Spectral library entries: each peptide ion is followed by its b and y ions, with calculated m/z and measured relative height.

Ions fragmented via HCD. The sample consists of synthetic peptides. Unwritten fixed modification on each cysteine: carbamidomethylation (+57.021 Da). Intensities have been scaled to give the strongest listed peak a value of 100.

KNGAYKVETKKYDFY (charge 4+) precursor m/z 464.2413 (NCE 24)
pico 182.081 intens. 81 y1
pico 329.150 intens. 6 y2
pico 381.219 intens. 5 b7^2+
pico 416.575 intens. 2 b11^3+
pico 432.219 intens. 2 y6^2+
pico 445.740 intens. 10 b8^2+
pico 470.930 intens. 2 b12^3+
pico 482.742 intens. 24 y7^2+
pico 509.272 intens. 11 b13^3+
pico 534.267 intens. 3 b5
pico 537.940 intens. 5 y13^3+
pico 558.295 intens. 100 b14^3+
pico 560.311 intens. 2 b10^2+
pico 575.954 intens. 8 y14^3+
pico 596.798 intens. 5 y9^2+
pico 660.845 intens. 3 y10^2+
pico 662.362 intens. 3 b6
pico 735.335 intens. 1 y5
pico 763.404 intens. 4 b13^2+

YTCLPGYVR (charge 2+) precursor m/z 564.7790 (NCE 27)
pico 175.119 intens. 2 y1
pico 265.118 intens. 14 b2
pico 274.187 intens. 1 y2
pico 296.166 intens. 2 y5^2+
pico 352.708 intens. 1 y6^2+
pico 425.149 intens. 18 b3
pico 432.723 intens. 5 y7^2+
pico 437.251 intens. 1 y3
pico 483.247 intens. 5 y8^2+
pico 494.272 intens. 4 y4
pico 538.233 intens. 5 b4
pico 591.325 intens. 100 y5
pico 704.409 intens. 19 y6
pico 864.440 intens. 43 y7
pico 965.487 intens. 7 y8

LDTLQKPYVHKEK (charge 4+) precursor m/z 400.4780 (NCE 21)
pico 147.113 intens. 7 y1
pico 229.118 intens. 7 b2
pico 423.915 intens. 6 y10^3+
pico 450.751 intens. 7 y7^2+
pico 457.598 intens. 33 y11^3+
pico 480.263 intens. 5 b8^2+
pico 484.933 intens. 3 b12^3+
pico 495.940 intens. 100 y12^3+
pico 514.798 intens. 5 y8^2+
pico 541.309 intens. 3 y4
pico 571.309 intens. 3 b5
pico 578.827 intens. 6 y9^2+
pico 635.369 intens. 9 y10^2+
pico 900.494 intens. 2 y7

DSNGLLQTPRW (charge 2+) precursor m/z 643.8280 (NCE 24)
pico 203.066 intens. 4 b2
pico 205.097 intens. 6 y1
pico 317.109 intens. 3 b3
pico 361.198 intens. 3 y2
pico 374.131 intens. 31 b4
pico 400.724 intens. 1 y6^2+
pico 457.266 intens. 1 y7^2+
pico 458.251 intens. 53 y3
pico 485.777 intens. 1 y8^2+
pico 487.215 intens. 25 b5
pico 541.783 intens. 1 b10^2+
pico 542.799 intens. 8 y9^2+
pico 559.299 intens. 63 y4
pico 586.315 intens. 2 y10^2+
pico 600.299 intens. 16 b6
pico 687.357 intens. 76 y5
pico 728.357 intens. 8 b7
pico 800.441 intens. 100 y6
pico 829.405 intens. 8 b8
pico 913.525 intens. 14 y7
pico 970.547 intens. 22 y8
pico 1082.559 intens. 3 b10
pico 1084.590 intens. 3 y9